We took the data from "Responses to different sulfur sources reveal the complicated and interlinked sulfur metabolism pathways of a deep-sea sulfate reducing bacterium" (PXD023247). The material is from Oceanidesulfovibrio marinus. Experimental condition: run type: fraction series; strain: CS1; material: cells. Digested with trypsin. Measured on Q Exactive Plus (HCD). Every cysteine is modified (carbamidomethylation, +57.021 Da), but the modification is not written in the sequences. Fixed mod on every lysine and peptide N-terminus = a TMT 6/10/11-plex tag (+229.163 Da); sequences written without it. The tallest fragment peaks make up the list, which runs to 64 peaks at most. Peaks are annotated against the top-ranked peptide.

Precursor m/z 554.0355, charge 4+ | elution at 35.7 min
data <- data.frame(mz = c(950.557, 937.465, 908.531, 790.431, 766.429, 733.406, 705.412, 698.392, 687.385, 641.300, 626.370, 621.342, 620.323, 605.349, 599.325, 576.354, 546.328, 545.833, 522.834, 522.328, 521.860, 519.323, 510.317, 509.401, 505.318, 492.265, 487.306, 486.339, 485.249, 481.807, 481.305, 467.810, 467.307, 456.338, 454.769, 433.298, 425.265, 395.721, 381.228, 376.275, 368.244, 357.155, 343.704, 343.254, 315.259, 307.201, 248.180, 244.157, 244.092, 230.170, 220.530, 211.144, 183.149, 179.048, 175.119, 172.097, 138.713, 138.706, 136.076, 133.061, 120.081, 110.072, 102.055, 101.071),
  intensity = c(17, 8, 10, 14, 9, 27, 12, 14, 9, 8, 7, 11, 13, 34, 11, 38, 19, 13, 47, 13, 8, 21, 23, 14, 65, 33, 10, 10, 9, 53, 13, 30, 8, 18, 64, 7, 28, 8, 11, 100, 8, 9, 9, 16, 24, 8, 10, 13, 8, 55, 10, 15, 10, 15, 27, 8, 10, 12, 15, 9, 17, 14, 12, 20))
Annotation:
376.275: y1
505.318: y2
576.354: y3
492.265: b2
605.349: b3
733.406: b4
790.431: b5
937.465: b6
487.306: y2-H2O
244.157: y2-H2O^2
687.385: y4-NH3
343.704: y4-H2O^2
705.412: a4
101.071: Imm-Q
102.055: Imm-E
120.081: Imm-F
230.170: whole tag
Interpretation: DFLQGM(+15.99)EQSLDQAEK
Confidence in the match: 0.99
Alternative assignments: none in contention
Modified residues: oxidation on M6 | Calculated monoisotopic mass: 2212.1087 Da | Precursor mass error: +1.9 ppm | Explained intensity: 39% | Bond coverage: 8 of 14 | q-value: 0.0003